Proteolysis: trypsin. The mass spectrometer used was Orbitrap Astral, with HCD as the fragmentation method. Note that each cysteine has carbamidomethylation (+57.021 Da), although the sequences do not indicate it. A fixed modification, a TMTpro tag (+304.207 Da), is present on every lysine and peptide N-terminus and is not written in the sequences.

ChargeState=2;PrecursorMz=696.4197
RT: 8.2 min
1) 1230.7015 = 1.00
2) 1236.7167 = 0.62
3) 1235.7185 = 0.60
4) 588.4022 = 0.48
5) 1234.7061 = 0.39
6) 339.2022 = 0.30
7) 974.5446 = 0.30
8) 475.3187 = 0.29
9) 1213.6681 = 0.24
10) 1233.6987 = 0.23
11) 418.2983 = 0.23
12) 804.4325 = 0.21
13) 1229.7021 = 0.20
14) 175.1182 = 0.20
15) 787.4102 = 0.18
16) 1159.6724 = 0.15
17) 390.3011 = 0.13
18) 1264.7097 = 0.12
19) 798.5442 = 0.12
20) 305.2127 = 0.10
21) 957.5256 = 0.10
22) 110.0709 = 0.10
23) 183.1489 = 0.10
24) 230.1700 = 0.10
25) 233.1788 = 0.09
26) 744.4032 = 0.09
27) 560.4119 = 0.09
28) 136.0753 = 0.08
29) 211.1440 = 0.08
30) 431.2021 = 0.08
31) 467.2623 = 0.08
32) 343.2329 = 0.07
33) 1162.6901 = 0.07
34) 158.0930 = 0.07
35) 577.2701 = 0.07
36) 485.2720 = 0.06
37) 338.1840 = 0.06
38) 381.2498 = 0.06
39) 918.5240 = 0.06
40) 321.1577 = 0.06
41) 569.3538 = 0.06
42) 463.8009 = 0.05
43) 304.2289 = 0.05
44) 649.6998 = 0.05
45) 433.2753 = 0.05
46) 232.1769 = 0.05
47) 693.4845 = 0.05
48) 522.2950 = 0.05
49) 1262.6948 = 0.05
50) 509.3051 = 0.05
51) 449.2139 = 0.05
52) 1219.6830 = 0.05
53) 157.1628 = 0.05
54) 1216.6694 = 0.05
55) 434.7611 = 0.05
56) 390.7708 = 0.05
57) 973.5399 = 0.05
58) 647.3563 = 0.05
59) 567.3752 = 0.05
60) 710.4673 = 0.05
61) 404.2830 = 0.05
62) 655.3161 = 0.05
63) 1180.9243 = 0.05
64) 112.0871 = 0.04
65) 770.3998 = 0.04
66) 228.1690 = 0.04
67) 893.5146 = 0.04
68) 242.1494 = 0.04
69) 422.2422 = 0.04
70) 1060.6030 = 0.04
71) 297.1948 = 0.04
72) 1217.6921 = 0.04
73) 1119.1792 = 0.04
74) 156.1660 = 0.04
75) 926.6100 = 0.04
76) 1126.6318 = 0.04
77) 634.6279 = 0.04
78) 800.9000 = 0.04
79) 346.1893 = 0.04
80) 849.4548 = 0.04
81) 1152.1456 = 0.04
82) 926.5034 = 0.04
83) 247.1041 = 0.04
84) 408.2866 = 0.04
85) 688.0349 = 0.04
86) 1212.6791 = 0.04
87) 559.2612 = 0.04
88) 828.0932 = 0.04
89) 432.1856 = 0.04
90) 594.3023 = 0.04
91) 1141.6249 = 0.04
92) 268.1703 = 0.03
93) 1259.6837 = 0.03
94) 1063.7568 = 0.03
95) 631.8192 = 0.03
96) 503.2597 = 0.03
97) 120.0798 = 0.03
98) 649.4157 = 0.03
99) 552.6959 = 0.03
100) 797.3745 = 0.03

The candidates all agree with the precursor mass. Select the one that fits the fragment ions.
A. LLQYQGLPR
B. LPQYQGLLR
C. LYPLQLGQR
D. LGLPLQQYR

The answer is D. Counting the matched b and y ions gives 3 for A, 3 for B, 3 for C and 10 for D.

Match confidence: confident
Peak assignments: b3 588.4022 | int. PLQ 339.2022 | y8 974.5446 | b2 475.3187 | b1 418.2983 | y6 804.4325 | y1 175.1182 | y6-NH3 787.4102 | a1 390.3011 | b5 798.5442 | whole tag 305.2127 | y8-NH3 957.5256 | a3 560.4119 | immonium Y 136.0753 | int. PLQQ 467.2623 | y1-NH3 158.0930 | y4-NH3 577.2701 | y2 338.1840 | int. GLPL 381.2498 | y2-NH3 321.1577 | y3-NH3 449.2139 | immonium R-NH3 112.0871 | b6 926.6100 | y4 594.3023